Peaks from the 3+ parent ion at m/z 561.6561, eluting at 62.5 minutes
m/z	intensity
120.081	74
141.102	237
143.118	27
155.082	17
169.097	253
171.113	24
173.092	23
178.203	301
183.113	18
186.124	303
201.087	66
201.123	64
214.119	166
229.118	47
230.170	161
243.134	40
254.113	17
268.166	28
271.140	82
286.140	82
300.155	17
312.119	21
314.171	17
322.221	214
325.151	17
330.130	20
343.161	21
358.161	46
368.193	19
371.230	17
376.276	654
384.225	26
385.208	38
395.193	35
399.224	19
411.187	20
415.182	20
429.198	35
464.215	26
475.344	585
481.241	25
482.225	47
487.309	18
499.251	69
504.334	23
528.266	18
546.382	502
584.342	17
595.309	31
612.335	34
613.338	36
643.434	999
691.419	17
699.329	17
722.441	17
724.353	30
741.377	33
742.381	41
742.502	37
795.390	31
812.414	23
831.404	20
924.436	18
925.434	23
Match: NVGLDIEAEVPAVK[+229.1629]
Posterior probability: 99%
Could also be: none
Mods: a TMT 6/10/11-plex tag on K14
Theoretical neutral mass: 1681.9453 Da
Intensity explained: 86%
Bonds covered: 12 of 13
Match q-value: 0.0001
Order not shown by the fragments: N1-V2
Labelled peaks:
376.28 y1
475.34 y2
546.38 y3
643.43 y4
322.22 y4++
742.50 y5
214.12 b2
271.14 b3
384.23 b4
499.25 b5
612.34 b6
741.38 b7
812.41 b8
584.34 y9-NH3++
254.11 b3-NH3
481.24 b5-H2O
482.23 b5-NH3
595.31 b6-NH3
724.35 b7-NH3
795.39 b8-NH3
924.44 b9-NH3
186.12 a2
141.10 PA-CO internal
143.12 GL-CO internal
169.10 PA internal
171.11 GL internal
173.09 EA-CO internal
201.09 EA internal
201.12 LD-CO internal
229.12 LD internal
243.13 IE internal
268.17 VPA internal
286.14 GLD internal
300.16 AEV internal
312.12 EAE-H2O internal
314.17 IEA internal
330.13 EAE internal
358.16 DIE internal
385.21 VGLD internal
399.22 GLDI internal
429.20 DIEA internal
230.17 tag ion

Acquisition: Species of origin: Mus musculus. Sample conditions: run type: fraction series; material: liver; genotype: Hlcs floxed; time: 24 h fasted; tmt mix: eGFP-injected control and iCre-injected Hlcs liver knockout; fraction: 19. Digested with trypsin. Which instrument and fragmentation? Orbitrap Fusion Lumos and HCD.